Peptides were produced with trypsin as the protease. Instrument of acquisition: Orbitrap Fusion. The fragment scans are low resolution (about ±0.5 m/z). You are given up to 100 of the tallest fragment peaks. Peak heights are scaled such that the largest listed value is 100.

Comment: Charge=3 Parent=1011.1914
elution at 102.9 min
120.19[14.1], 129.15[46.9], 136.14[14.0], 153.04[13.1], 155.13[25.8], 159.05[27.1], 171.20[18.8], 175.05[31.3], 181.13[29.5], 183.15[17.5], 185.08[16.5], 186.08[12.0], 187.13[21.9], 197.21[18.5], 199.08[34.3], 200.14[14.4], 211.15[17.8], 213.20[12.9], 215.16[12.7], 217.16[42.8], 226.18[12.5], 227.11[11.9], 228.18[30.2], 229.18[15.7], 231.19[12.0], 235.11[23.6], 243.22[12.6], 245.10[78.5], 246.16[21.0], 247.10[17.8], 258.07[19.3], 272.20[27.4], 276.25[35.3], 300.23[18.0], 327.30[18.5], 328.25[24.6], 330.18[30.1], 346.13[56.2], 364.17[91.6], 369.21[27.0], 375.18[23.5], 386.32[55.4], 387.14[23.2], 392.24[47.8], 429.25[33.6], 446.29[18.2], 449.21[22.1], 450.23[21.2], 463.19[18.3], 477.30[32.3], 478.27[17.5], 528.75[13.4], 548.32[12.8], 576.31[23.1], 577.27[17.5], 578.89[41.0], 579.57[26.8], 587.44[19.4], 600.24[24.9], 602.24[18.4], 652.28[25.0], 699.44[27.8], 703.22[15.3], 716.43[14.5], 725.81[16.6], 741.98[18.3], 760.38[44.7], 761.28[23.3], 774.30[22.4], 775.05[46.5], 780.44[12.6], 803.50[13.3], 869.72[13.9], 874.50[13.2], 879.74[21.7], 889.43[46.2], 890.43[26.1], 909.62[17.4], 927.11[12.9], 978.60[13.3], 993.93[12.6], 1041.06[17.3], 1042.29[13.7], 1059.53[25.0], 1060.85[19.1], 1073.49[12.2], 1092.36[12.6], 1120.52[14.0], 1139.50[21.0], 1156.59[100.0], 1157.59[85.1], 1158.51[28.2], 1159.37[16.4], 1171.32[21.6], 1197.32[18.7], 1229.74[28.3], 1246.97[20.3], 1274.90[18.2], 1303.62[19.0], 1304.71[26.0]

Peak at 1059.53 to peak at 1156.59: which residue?
A gap of 97.06 fits proline (P), residue mass 97.05.

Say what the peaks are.
175.05 y1
386.32 y3
602.24 y5
703.22 y6
760.38 y7
889.43 y8
1059.53 y10
1156.59 y11
578.89 y11++
1303.62 y12
725.81 y13++
774.30 y14++
879.74 y16++
235.11 b2
364.17 b3
477.30 b4
576.31 b5
803.50 b7
272.20 y2-NH3
369.21 y3-NH3
217.16 b2-H2O
346.13 b3-H2O
548.32 a5
761.28 y7 isotope
890.43 y8 isotope
1157.59 y11 isotope

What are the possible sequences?
1. FSEIVVQFKPVPLPM[Oxidation]FPGIEGTSEPNR: very high

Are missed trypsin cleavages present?
None present.